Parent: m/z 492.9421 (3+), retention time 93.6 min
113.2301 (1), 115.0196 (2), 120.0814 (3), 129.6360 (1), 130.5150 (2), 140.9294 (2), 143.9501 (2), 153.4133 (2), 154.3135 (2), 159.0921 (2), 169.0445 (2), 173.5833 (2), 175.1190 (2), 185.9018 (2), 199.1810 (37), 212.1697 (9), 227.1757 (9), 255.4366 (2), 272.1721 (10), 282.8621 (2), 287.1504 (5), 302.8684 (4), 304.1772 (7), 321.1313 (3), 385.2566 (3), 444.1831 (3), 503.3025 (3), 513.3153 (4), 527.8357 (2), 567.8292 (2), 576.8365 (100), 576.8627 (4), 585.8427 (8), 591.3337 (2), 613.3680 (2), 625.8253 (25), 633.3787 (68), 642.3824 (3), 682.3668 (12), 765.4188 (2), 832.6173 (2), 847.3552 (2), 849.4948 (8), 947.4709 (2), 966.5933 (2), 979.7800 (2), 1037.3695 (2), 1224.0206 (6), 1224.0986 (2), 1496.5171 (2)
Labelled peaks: 175.1190 = y1, 272.1721 = y2, 385.2566 = y3, 513.3153 = y4, 947.4709 = y8, 625.8253 = y10++, 682.3668 = y11++, 227.1757 = b2, 849.4948 = y8-H3PO4, 503.3025 = y9-H3PO4++, 576.8365 = y10-H3PO4++, 633.3787 = y11-H3PO4++, 199.1810 = a2, 304.1772 = int(FR), 120.0814 = imm(F)
Top candidate: ILFRPVAS[+79.9663]QLPR [0.99]
Elemental formula: C65H110N19O18P
Calculated monoisotopic mass: 1475.8014 Da
Explained intensity: 77%
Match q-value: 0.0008
Taxon: Homo sapiens

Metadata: The sample was sourced from Homo sapiens. Cryostat sections lysed in SDS/DTT, alkylated, ethanol precipitated; lysines chemically acetylated with NAS-d3 for global/acetylome, or Fe(III)-IMAC phosphopeptide enrichment; tryptic digestion; nanoLC C18 on Q Exactive HF-X, top20 or top15 DDA. Recorded for this sample: material: brain tissue, entorhinal cortex; clinical group: Alzheimer's disease (Braak stage III-IV); extract: Fe(III)-IMAC phosphopeptide enrichment. Proteolysis was carried out with trypsin. Fragmentation technique: HCD.